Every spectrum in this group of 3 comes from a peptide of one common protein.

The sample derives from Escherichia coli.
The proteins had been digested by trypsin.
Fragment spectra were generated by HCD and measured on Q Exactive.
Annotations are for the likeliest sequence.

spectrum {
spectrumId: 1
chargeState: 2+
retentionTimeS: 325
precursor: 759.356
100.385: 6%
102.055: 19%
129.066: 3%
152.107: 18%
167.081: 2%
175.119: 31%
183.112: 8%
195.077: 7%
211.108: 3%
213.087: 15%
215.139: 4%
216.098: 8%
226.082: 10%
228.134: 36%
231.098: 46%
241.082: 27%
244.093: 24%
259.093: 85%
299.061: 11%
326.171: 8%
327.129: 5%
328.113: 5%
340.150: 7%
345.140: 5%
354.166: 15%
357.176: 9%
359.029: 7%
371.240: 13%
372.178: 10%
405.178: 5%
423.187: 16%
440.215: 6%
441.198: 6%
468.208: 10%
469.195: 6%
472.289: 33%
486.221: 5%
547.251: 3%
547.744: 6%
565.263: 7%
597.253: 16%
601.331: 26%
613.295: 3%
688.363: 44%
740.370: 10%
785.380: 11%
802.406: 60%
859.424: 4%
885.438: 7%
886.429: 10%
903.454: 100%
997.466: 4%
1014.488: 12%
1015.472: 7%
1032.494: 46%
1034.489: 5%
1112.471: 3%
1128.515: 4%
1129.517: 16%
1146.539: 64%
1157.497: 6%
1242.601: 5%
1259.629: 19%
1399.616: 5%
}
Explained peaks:
a1	102.055
y1	175.119
int(TN)	216.098
int(NE-H2O)	226.082
int(LN)	228.134
a2	231.098
b2-H2O	241.082
int(NE)	244.093
b2	259.093
int(NET-H2O)	327.129
int(NET)	345.140
b3-H2O	354.166
int(ELN)	357.176
y2	371.240
b3	372.178
b4-H2O	468.208
b4-NH3	469.195
y3	472.289
b4	486.221
y9-NH3++	565.263
b5-H2O	597.253
y4	601.331
y5	688.363
y6-NH3	785.380
y6	802.406
y7-H2O	885.438
y7-NH3	886.429
y7	903.454
y8-H2O	1014.488
y8-NH3	1015.472
y8	1032.494
y9-NH3	1129.517
y9	1146.539
y10-NH3	1242.601
y10	1259.629
Ranked matches: {"EELNETNSETK[+68.0262]R": "99%"}

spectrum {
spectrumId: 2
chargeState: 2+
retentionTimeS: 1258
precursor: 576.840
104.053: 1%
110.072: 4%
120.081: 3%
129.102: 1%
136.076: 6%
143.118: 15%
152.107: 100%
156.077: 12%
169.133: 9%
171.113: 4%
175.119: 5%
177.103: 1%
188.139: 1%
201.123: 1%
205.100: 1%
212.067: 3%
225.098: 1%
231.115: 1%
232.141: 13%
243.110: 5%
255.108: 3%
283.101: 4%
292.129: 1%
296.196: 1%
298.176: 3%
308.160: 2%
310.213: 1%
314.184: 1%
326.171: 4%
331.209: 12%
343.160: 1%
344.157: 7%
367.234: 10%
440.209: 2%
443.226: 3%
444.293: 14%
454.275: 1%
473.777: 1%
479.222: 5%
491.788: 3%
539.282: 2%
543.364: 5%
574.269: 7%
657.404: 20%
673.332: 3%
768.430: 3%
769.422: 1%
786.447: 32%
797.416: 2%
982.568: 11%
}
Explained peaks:
a2	143.118
b2	171.113
y1	175.119
y2	232.141
int(K[+68.0262]E-CO)	298.176
int(K[+68.0262]E-H2O)	308.160
int(LK[+68.0262])	310.213
y3-NH3	314.184
int(K[+68.0262]E)	326.171
y3	331.209
int(ENV)	343.160
b3	367.234
y4	444.293
y8++	491.788
int(K[+68.0262]ENV)	539.282
y5	543.364
y6	657.404
y7-H2O	768.430
y7-NH3	769.422
y7	786.447
y8	982.568
Ranked matches: {"GLK[+68.0262]ENVIVGR": "99%"}

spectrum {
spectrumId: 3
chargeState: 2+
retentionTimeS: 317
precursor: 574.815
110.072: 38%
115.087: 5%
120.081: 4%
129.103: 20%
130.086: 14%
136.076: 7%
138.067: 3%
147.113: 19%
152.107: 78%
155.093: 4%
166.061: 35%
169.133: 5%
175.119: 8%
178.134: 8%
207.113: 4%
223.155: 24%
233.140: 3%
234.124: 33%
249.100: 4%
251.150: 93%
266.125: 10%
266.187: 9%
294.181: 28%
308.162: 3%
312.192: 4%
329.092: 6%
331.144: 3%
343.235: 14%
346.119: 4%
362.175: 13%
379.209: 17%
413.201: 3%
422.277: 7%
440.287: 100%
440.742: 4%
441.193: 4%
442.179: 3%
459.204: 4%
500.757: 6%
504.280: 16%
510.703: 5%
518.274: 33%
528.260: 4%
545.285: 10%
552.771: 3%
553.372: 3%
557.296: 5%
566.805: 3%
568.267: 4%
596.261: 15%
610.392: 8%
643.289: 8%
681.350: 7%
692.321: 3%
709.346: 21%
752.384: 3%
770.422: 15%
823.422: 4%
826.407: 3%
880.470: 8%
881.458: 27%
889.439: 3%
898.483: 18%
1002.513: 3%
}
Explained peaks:
imm(H)	110.072
y1-H2O	129.103
y1-NH3	130.086
y1	147.113
a2	223.155
b2-H2O	233.140
b2	251.150
int(HQ)	266.125
int(PK[+68.0262]-CO)	266.187
int(PK[+68.0262])	294.181
int(C[+57.0215]GL)	331.144
y2	343.235
int(QC[+57.0215]G)	346.119
b3	379.209
y3-H2O	422.277
y3	440.287
int(QC[+57.0215]GL)	459.204
y8++	518.274
y4	553.372
a5	568.267
b5	596.261
y5	610.392
a6	681.350
b6-NH3	692.321
b6	709.346
y6	770.422
y7-NH3	881.458
y7	898.483
b8	1002.513
Ranked matches: {"LHQC[+57.0215]GLPK[+68.0262]K": "99%"}

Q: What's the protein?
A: DNA-directed RNA polymerase subunit beta' (rpoC, P0A8T8).

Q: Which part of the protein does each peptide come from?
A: EELNETNSETKR (203-214), LHQCGLPKK (363-371), GLKENVIVGR (1346-1355).

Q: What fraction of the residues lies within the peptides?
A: 31 of 1407 residues covered (2%).